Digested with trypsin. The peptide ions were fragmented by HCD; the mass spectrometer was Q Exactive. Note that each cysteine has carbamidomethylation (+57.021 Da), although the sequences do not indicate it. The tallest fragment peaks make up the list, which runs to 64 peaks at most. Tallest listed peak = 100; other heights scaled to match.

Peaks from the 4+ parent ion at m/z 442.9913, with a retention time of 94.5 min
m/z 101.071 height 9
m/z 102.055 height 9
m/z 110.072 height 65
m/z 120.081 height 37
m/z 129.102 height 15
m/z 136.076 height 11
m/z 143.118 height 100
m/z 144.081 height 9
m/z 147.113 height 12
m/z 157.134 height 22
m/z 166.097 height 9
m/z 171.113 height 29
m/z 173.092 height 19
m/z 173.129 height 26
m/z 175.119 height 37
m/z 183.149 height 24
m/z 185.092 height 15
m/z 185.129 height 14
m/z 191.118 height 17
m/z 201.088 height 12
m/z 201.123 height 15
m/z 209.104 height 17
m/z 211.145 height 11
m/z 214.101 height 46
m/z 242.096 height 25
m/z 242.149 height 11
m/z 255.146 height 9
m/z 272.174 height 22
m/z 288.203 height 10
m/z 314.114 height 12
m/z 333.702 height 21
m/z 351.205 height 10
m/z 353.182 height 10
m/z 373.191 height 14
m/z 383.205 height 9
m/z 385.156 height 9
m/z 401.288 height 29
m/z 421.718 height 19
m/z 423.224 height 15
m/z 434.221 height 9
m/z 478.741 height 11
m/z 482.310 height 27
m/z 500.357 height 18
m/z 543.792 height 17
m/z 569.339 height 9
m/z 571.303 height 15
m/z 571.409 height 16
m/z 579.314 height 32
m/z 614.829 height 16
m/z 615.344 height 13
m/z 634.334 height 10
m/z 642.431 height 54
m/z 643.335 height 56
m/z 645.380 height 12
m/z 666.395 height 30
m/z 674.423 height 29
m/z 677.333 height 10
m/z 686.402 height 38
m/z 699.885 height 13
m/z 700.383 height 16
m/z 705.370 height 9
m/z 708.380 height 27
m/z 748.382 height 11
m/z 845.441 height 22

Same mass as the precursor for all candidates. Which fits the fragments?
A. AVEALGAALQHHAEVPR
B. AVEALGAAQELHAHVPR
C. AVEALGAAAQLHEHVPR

Answer A: AVEALGAALQHHAEVPR. Matches (b and y ions) = 11 for A, 8 for B and 8 for C.

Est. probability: 99%
Identified fragments:
| m/z | ion |
|---|---|
| 101.071 | imm(Q) |
| 102.055 | imm(E) |
| 110.072 | imm(H) |
| 143.118 | a2+ |
| 171.113 | b2+ |
| 175.119 | y1+ |
| 242.149 | internal-ALG |
| 255.146 | y2-NH3+ |
| 272.174 | y2+ |
| 353.182 | b4-H2O+ |
| 423.224 | y7++ |
| 478.741 | y8-NH3++ |
| 543.792 | y9++ |
| 579.314 | y10++ |
| 614.829 | y11++ |
| 634.334 | y12-H2O++ |
| 643.335 | y12++ |
| 699.885 | y13++ |
| 700.383 | y13++ 13C |
| 708.380 | y6+ |
| 845.441 | y7+ |